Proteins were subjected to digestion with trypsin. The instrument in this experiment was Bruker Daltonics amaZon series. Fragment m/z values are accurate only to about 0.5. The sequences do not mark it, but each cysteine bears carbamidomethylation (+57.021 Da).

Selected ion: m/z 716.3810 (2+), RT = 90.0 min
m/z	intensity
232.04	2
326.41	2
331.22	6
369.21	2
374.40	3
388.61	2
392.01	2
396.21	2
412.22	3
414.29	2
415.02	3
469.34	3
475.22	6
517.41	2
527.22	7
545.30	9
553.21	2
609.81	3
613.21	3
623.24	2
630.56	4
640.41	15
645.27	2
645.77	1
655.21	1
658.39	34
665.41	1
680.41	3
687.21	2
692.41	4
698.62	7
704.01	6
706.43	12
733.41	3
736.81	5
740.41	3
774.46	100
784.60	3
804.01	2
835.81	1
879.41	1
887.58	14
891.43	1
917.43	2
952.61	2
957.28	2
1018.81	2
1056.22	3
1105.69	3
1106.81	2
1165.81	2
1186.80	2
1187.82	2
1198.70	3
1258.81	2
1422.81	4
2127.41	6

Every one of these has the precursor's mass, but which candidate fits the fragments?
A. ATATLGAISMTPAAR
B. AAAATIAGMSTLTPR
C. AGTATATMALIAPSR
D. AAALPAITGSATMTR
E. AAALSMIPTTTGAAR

E, i.e. AAALSMIPTTTGAAR.

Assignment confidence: almost certain, 99%
Assignments: 374.40 -> y(4) | 396.21 -> b(5)-18 | 414.29 -> b(5) | 475.22 -> y(5) | 527.22 -> b(6)-18 | 545.30 -> b(6) | 553.21 -> y(11)^2+ | 609.81 -> y(12)^2+ | 640.41 -> b(7)-18 | 645.27 -> y(13)^2+ | 658.39 -> b(7) | 774.46 -> y(8) | 887.58 -> y(9) | 1105.69 -> y(11) | 1106.81 -> y(11) iso1